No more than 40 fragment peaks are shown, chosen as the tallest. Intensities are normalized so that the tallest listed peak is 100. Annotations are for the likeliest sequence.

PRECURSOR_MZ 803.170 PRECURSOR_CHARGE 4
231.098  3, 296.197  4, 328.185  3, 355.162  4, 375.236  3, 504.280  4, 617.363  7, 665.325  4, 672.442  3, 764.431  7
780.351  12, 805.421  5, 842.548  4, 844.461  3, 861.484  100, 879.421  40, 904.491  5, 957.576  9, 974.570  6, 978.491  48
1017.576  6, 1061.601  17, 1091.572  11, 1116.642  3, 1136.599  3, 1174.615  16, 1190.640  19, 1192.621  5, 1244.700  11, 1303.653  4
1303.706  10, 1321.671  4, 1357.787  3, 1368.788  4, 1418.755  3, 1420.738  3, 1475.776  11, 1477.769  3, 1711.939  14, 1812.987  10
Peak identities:
375.236	y3+ +TVR
504.280	y4+ +E
617.363	y5+ +L
764.431	y6+ +F
861.484	y7+ +P
974.570	y8+ +L
1061.601	y9+ +S
1190.640	y10+ +E
1418.755	y12+ +DI
1475.776	y13+ +G
665.325	b6+
780.351	b7+ +D
879.421	b8+ +V
978.491	b9+ +V
1091.572	b10+ +I
1192.621	b11+ +T
1321.671	b12+ +E
1420.738	b13+ +V
1477.769	b14+ +G
844.461	y7-NH3+
1174.615	b11-H2O+
1303.653	b12-H2O+
231.098	internal TE
Leading candidate: LAHEDVDVVITEVGGTVGDIESLPFLETVR 0.99
Theoretical neutral mass: 3208.6503 Da
Backbone bonds with an ion: 19 of 29
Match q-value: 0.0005
Protein's organism: Streptomyces rimosus
Measured neutral mass: 3208.651 Da

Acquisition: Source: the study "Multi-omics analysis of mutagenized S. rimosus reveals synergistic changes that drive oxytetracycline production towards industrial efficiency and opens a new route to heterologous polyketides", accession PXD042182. The origin of the sample is Streptomyces rimosus subsp. rimosus. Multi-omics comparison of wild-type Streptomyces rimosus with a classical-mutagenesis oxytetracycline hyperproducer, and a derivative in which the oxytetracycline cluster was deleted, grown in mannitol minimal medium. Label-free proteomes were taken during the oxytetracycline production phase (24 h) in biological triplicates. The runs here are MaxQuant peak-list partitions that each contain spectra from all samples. Conditions of this sample: material: cells. enzyme=trypsin. MS used: Q Exactive HF. Fragment peaks have been charge-reduced to 1+ wherever their charge could be determined.